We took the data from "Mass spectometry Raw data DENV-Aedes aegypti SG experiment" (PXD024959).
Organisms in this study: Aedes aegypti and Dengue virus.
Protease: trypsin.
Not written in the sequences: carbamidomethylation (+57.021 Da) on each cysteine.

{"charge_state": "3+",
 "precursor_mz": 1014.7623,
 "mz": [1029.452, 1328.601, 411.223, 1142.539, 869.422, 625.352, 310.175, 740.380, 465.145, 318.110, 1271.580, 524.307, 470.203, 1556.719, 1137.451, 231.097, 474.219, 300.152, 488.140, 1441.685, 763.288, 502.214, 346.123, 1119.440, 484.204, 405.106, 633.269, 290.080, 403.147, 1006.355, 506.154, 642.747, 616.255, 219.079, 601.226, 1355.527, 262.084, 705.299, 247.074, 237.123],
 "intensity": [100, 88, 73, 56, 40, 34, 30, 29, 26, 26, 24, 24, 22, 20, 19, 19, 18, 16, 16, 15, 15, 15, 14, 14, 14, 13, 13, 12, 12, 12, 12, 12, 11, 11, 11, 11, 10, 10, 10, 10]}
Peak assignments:
- y2+, 310.175
- y3+, 411.223
- y4+, 524.307
- y5+, 625.352
- y6+, 740.380
- y7+, 869.422
- y8+, 1029.452
- y9+, 1142.539
- y10+, 1271.580
- y11+, 1328.601
- y12+, 1441.685
- y13+, 1556.719
- b2+, 231.097
- b3+, 346.123
- b4+, 403.147
- b5+, 502.214
- b6+, 616.255
- b7+, 763.288
- b10+, 1137.451
- b12+, 1355.527
- b5-H2O+, 484.204
- b9-H2O+, 1006.355
- b10-H2O+, 1119.440
- a5+, 474.219
- int M[Oxidation]A, 219.079
- int MD, 247.074
- int NM[Oxidation], 262.084
- int CE, 290.080
- int LGE, 300.152
- int AMD, 318.110
- int CED, 405.106
- int M[Oxidation]AMD, 465.145
- int CEDT, 506.154
Rank 1: TEDGVNM[Oxidation]CTLM[Oxidation]AMDLGELCEDTITYK - about even; else TEDGVNM[Oxidation]CTLM[Oxidation]AMDLGELCEDTLTYK - about even
Observed mass: 3041.265 Da